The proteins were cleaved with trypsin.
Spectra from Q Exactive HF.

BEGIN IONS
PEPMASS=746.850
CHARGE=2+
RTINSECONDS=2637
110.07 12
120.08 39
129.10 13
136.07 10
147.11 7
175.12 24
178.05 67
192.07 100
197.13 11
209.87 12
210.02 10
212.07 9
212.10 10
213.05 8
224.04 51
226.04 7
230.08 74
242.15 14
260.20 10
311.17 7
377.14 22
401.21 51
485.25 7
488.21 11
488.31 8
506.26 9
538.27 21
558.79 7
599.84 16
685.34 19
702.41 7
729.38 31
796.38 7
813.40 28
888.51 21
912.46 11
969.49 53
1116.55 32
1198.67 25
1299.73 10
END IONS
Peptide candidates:
* DNFFGVQFHPER - 99%
Mods: none
Molecular formula: C69H93N19O19
Calculated monoisotopic mass: 1491.6895 Da
Backbone bonds with an ion: 9 of 11
Stretches of unproven order: D1-N2, P10-E11
Fragment matches: 110.07 -> immonium H, 120.08 -> immonium F, 175.12 -> y1, 212.07 -> b2-18, 213.05 -> b2-17, 230.08 -> b2, 377.14 -> b3, 401.21 -> y3, 485.25 -> y8^2, 538.27 -> y4, 558.79 -> y9^2, 685.34 -> y5, 796.38 -> y6-17, 813.40 -> y6, 912.46 -> y7, 969.49 -> y8, 1116.55 -> y9